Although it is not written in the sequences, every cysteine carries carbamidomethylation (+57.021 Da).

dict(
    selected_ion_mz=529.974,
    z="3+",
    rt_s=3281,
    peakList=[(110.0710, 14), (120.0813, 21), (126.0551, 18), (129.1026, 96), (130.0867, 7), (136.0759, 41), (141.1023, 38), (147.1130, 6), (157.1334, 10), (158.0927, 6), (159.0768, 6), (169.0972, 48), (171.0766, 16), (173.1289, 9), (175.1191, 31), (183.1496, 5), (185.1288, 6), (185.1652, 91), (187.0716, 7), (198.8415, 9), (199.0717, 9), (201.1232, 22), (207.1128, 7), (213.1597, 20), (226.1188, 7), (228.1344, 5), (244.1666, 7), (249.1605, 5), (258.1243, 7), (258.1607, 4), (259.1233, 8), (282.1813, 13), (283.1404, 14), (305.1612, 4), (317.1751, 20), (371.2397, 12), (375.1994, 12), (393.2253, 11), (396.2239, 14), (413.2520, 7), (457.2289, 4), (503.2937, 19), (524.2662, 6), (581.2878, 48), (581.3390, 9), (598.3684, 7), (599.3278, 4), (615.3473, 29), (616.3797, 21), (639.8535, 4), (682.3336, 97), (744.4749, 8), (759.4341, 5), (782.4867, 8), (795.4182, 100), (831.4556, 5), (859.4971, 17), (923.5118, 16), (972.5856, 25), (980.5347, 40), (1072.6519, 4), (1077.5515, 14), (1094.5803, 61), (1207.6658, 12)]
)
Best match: VIPALNGKLTGMAFR
Estimated confidence: 0.99
Chemical formula: C72H122N20O18S
Calculated monoisotopic mass: 1586.8967 Da
Peaks accounted for:
y7: 795.42
y6: 682.33
a2: 185.17
y10: 1094.58
PA internal: 169.10
y5: 581.29
y9: 980.53
PA-CO internal: 141.10
y1: 175.12
imm F: 120.08
b2: 213.16
y8: 923.51
y10-NH3: 1077.55
PALN internal: 396.22
IPA internal: 282.18
y11: 1207.67
y3: 393.23
AL-CO internal: 157.13
PALNGK internal: 581.34
LNGK internal: 413.25
y4: 524.27
TG internal: 159.08
y1-NH3: 158.09
AL internal: 185.13
LN internal: 228.13
y12++: 639.85
y2-NH3: 305.16

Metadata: Organism: Schistosoma mansoni. Recorded for this sample: material: esophageal fragment; time: adult, 45 days after mouse infection. Proteins were digested with trypsin.